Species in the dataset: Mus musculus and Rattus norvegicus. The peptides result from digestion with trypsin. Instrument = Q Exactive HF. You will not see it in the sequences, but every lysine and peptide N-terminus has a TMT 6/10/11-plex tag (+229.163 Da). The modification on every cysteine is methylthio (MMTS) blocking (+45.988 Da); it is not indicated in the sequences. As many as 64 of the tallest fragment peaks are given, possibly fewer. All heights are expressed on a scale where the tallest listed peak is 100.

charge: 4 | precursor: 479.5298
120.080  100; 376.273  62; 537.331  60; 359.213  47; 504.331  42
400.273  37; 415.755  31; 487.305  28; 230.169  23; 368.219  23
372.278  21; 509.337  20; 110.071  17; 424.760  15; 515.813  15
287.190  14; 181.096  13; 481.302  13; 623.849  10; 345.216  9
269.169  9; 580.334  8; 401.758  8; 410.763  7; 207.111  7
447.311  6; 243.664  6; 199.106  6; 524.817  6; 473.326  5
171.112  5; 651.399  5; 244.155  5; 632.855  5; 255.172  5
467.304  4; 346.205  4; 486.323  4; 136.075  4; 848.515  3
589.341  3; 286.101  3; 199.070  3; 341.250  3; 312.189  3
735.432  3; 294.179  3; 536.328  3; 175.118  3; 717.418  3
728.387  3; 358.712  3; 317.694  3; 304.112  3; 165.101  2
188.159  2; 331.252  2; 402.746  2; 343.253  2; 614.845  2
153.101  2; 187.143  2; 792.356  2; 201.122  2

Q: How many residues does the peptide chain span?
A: Its length is 13 residues.

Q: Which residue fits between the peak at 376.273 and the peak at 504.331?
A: Delta = 128.058; match: glutamine (Q) (residue mass 128.059).

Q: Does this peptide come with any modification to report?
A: No reportable modification.

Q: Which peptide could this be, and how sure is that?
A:
- GIHPTIISESFQK: 99%

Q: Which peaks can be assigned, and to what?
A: H immonium (110.071); F immonium (120.080); internal-PT-CO (171.112); internal-PT-H2O (181.096); internal-PT (199.106); internal-IS (201.122); cleaved tag (230.169); y2-NH3²⁺ (244.155); b3²⁺ (269.169); internal-SES-H2O (286.101); b1 (287.190); internal-PTI-H2O (294.179); internal-SES (304.112); internal-PTI (312.189); b4²⁺ (317.694); b5-H2O²⁺ (359.213); b5²⁺ (368.219); a2 (372.278); y1 (376.273); b2 (400.273); b6-H2O²⁺ (415.755); b6²⁺ (424.760); b7²⁺ (481.302); y2-H2O (486.323); y2-NH3 (487.305); y2 (504.331); a3 (509.337); b8-H2O²⁺ (515.813); b8²⁺ (524.817); b3 (537.331); b9-H2O²⁺ (580.334); b9²⁺ (589.341); b10-H2O²⁺ (623.849); b10²⁺ (632.855); y3 (651.399); b5-H2O (717.418); b5 (735.432); b6 (848.515)

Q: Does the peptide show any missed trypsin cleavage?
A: There are none.

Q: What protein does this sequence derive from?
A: T-complex protein 1 subunit delta (Cct4, P80315, Mus musculus), residues 127 to 139 (shared; other genes: 1).